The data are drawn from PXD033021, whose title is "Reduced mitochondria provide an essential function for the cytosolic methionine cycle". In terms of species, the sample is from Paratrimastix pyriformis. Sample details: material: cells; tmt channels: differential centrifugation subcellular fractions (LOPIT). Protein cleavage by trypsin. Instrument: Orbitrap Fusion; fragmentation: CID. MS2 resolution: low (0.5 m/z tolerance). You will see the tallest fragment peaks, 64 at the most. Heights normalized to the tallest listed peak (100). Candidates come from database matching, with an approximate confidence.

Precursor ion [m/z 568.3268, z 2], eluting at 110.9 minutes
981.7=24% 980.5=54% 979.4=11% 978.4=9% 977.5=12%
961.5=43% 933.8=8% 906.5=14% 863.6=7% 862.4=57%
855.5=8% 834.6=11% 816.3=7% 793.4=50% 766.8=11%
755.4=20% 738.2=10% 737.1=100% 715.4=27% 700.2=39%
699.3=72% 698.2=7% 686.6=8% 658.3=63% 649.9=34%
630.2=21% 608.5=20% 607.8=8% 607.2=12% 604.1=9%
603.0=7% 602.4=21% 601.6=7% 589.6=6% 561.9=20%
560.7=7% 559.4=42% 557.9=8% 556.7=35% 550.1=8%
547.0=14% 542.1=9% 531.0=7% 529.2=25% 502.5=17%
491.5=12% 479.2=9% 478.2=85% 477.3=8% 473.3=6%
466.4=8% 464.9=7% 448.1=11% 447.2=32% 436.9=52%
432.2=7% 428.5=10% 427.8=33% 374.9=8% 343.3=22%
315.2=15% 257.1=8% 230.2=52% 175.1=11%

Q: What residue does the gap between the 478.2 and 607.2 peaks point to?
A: Gap 129.0: glutamate (E), residue mass 129.0.

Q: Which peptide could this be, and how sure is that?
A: (tmt)-LWEGFVR (firm, 99%)

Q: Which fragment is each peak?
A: [(175.1, "y1"), (257.1, "y2-NH3"), (315.2, "a1"), (343.3, "b1"), (478.2, "y4"), (479.2, "y4 13C"), (529.2, "b2"), (559.4, "prec-H2O^2"), (607.2, "y5"), (658.3, "b3"), (715.4, "b4"), (793.4, "y6"), (862.4, "b5"), (863.6, "b5 13C"), (961.5, "b6")]

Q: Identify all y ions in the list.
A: y1, y4, y5 and y6.

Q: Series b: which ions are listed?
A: b1, b2, b3, b4, b5 and b6.